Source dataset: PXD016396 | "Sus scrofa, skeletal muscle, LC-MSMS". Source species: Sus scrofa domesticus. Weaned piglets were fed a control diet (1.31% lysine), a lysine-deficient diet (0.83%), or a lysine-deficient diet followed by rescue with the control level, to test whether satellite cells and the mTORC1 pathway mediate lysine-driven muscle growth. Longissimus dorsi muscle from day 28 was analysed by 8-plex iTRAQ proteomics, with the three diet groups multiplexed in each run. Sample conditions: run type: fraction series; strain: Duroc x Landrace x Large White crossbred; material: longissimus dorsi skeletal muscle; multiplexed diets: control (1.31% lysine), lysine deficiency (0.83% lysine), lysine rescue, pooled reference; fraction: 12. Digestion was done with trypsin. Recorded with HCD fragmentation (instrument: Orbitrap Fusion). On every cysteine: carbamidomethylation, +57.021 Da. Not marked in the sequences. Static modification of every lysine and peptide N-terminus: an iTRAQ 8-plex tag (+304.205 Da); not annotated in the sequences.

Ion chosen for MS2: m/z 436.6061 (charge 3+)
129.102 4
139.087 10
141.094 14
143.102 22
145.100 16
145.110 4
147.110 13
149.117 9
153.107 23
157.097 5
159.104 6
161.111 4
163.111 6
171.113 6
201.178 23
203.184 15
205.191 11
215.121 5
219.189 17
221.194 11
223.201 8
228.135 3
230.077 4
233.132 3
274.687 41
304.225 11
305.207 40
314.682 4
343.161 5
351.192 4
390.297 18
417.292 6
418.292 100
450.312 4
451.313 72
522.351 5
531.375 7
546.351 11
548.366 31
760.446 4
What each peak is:
y1 +K	451.313
y2 +P	548.366
y2^2	274.687
b1 +I	418.292
b2 +I	531.375
b5 +GGD	760.446
a1	390.297
int IG	171.113
int GGD	230.077
intact tag	305.207
Possible sequences:
  IIGGDPK (confidence 90%)
Modified residues: only the fixed ones | Formula: C45[13C]14H102N14[15N]2O16 | Precursor mass error: -8.0 ppm | Bond coverage: 4 of 6 | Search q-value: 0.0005 | Measured neutral mass: 1306.796 Da